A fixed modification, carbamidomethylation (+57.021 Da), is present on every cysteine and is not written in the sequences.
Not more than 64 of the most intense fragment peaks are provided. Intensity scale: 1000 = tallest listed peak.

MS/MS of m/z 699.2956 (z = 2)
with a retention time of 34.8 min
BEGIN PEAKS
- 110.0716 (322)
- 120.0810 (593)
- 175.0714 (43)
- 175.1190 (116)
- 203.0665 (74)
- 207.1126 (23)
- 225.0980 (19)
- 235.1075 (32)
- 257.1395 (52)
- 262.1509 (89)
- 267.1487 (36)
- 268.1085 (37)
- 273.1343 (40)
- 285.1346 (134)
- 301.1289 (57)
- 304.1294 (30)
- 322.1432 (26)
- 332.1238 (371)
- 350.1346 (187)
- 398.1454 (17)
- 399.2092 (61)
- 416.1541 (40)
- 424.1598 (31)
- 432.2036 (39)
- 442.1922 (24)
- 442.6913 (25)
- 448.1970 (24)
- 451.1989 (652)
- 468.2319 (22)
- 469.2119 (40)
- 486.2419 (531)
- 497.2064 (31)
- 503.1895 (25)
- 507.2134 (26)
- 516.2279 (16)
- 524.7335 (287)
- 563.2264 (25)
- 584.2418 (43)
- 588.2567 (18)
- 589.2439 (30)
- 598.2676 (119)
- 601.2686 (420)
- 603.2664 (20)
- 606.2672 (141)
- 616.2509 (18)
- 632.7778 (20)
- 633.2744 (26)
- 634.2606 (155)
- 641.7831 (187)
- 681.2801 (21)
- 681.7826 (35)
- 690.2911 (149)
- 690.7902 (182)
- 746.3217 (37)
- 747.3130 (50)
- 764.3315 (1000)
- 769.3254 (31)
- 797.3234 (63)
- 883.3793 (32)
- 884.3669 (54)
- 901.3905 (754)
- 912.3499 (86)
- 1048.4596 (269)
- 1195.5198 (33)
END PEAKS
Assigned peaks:
  175.1190 y(1) +R
  262.1509 y(2) +S
  399.2092 y(3) +H
  486.2419 y(4) +S
  601.2686 y(5) +D
  764.3315 y(6) +Y
  901.3905 y(7) +H
  451.1989 y(7)^2
  1048.4596 y(8) +F
  524.7335 y(8)^2
  1195.5198 y(9) +F
  598.2676 y(9)^2
  641.7831 y(10)^2 +S
  203.0665 b(2) +N(deam)S
  350.1346 b(3) +F
  497.2064 b(4) +F
  634.2606 b(5) +H
  797.3234 b(6) +Y
  912.3499 b(7) +D
  468.2319 y(4)-H2O
  469.2119 y(4)-NH3
  584.2418 y(5)-NH3
  746.3217 y(6)-H2O
  883.3793 y(7)-H2O
  884.3669 y(7)-NH3
  442.1922 y(7)-H2O^2
  632.7778 y(10)-H2O^2
  633.2744 y(10)-NH3^2
  332.1238 b(3)-H2O
  616.2509 b(5)-H2O
  175.0714 a(2)
  322.1432 a(3)
  606.2672 a(5)
  769.3254 a(6)
  690.2911 precursor-H2O^2
  690.7902 precursor-NH3^2
  207.1126 internal-SF-CO
  225.0980 internal-SH
  235.1075 internal-SF
  257.1395 internal-FH-CO
  273.1343 internal-HY-CO
  285.1346 internal-FH
  301.1289 internal-HY
  416.1541 internal-HYD
  432.2036 internal-FFH
  448.1970 internal-FHY
  503.1895 internal-HYDS
  563.2264 internal-FHYD
  110.0716 H immonium
  120.0810 F immonium
  442.6913 y(7)-H2O^2+i
ID: N(deam)SFFHYDSHSR [99%]
Molecular formula: C62H80N18O20; Theoretical neutral mass: 1396.5796 Da; Precursor error: -2.1 ppm; Share of listed intensity explained: 96%; Bond coverage: 10 of 10; From protein: Sentrin-specific protease 8 (SENP8, Q96LD8); Protein positions: 113-123; Residues the ladder does not order: none

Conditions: Derived from Homo sapiens. Proteins were subjected to digestion with trypsin. The experiment used HCD for fragmentation.